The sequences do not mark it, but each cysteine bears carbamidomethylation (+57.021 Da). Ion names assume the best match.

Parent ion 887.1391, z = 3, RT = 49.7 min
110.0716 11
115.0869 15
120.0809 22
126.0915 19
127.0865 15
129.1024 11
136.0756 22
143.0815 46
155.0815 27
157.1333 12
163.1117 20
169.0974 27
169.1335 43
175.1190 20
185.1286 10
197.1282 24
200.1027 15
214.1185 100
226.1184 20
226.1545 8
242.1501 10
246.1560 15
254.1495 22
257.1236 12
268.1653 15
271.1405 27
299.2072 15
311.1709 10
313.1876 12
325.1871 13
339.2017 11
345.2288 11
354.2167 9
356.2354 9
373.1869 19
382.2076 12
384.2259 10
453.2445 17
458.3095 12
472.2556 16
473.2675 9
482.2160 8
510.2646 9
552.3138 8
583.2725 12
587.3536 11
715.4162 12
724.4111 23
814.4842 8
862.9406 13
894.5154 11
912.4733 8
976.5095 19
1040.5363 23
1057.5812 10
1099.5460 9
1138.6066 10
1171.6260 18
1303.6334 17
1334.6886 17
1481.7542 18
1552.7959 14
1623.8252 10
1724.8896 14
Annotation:
  175.1190 y1 +R
  246.1560 y2 +A
  345.2288 y3 +V
  458.3095 y4 +L
  587.3536 y5 +E
  724.4111 y6 +H
  894.5154 y7 +K[+42.0106]
  1057.5812 y8 +Y
  1171.6260 y9 +N
  1334.6886 y10 +Y
  1481.7542 y11 +F
  1552.7959 y12 +A
  1623.8252 y13 +A
  1724.8896 y14 +T
  862.9406 y14 2+
  912.4733 y15 2+ +V
  976.5095 y17 2+ +GA
  1040.5363 y19 2+ +GA
  1138.6066 y21 2+ +PV
  143.0815 b2 +AA
  214.1185 b3 +A
  384.2259 b5 +LG
  115.0869 a2
  127.0865 int(GP-CO)
  155.0815 int(GP)
  157.1333 int(AL-CO)
  169.1335 int(PV-CO)
  185.1286 int(AL)
  197.1282 int(PV)
  200.1027 int(AGA)
  242.1501 int(ALG)
  254.1495 int(GPV)
  257.1236 int(GAGA)
  268.1653 int(LGP)
  311.1709 int(GPVG)
  313.1876 int(AALG)
  325.1871 int(PVGA)
  339.2017 int(ALGP)
  382.2076 int(PVGAG)
  453.2445 int(PVGAGA)
  110.0716 imm. H
  120.0809 imm. F
  126.0915 imm. K(ac)-NH3
  136.0756 imm. Y
ID: AAALGPVGAGAVTAAFYNYK[+42.0106]HELVAR
Chance of being right: 99%
Other contenders: none
PTMs: acetylation on K20
Formula: C122H187N33O34
Theoretical neutral mass: 2658.3918 Da
Intensity explained: 74%
Bond coverage: 20 of 25
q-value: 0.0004

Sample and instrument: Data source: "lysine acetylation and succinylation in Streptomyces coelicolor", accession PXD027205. Source species: Streptomyces coelicolor. Mycelium from TSB with 50 mM glucose was lysed in urea buffer with deacetylase inhibitors, TCA-precipitated and trypsin-digested. Acetyl- or succinyl-lysine peptides were enriched with antibody beads and run by nanoLC-MS/MS, data-dependent top 20, on a Q Exactive Orbitrap. Cleavage enzyme: trypsin. The spectra come from Q Exactive HF-X, and fragmentation was by HCD.